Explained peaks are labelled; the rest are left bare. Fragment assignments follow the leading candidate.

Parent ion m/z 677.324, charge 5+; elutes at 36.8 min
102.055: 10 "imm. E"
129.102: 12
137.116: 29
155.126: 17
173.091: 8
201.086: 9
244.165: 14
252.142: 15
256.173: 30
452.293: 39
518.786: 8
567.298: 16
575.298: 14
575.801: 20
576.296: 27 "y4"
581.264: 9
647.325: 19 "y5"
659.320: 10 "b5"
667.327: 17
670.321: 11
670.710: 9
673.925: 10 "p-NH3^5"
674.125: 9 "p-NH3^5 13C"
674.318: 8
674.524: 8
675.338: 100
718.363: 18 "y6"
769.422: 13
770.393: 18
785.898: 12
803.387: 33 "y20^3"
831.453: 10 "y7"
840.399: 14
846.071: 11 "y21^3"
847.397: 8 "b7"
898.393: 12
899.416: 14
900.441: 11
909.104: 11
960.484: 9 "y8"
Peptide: C[Carbamidomethyl]KQLESTQTESNKKMEENEKELAAC[Carbamidomethyl]QLR
P(correct): 90%
Mods: carbamidomethylation on C1 and carbamidomethylation on C25; Chemical formula: C136H232N42O52S3; Monoisotopic mass: 3381.5963 Da; Intensity explained: 26%; Cleavages seen: 8 of 27; From protein: Kinesin-1 heavy chain (KIF5B, P33176); Organism: Homo sapiens; Observed mass: 3381.584 Da

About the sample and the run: The sample under study is from Homo sapiens. Sample conditions: extract: whole proteome; method: triplex SILAC (light/medium/heavy), basic reversed-phase fractionation, Q Exactive; silac mix: light lenalidomide 1 uM, medium lenalidomide 10 uM, heavy DMSO; fraction: 16. The protease used was trypsin. Method used for fragmentation: HCD.